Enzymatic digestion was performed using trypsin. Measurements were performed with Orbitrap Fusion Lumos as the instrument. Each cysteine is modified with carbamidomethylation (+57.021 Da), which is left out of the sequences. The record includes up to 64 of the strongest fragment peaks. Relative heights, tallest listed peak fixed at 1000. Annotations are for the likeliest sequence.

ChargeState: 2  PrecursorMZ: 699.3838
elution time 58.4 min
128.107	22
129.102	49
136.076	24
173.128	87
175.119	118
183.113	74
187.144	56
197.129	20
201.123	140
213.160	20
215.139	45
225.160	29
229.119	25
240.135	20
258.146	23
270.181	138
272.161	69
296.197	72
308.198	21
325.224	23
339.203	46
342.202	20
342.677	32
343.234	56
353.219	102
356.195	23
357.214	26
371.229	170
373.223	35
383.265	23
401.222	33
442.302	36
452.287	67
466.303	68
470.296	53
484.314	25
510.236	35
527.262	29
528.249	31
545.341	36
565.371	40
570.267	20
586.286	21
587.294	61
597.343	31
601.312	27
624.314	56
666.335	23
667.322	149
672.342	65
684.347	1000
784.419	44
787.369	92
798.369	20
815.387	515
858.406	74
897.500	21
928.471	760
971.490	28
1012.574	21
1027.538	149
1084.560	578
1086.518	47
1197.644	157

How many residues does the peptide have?
Residue count: 12.

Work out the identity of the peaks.
y5 (684.347), y7 (928.471), y9 (1084.560), y6 (815.387), b4 (371.229), y10 (1197.644), y5-NH3 (667.322), y8 (1027.538), b2 (201.123), internal LGV (270.181), y1 (175.119), b4-H2O (353.219), a2 (173.128), b2-H2O (183.113), b3-H2O (296.197), internal TLG (272.161), b5-H2O (452.287), y4 (587.294), internal TL-CO (187.144), a4 (343.234), b5 (470.296), internal TL (215.139), b6-H2O (565.371), a5 (442.302), internal PPWE (510.236), internal GVLM (401.222), y5-H2O (666.335), internal LGVL (383.265), y4-NH3 (570.267), internal VL (213.160), internal TL-H2O (197.129)

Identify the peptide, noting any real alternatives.
VTLGVLMPPWER [very high, 99%]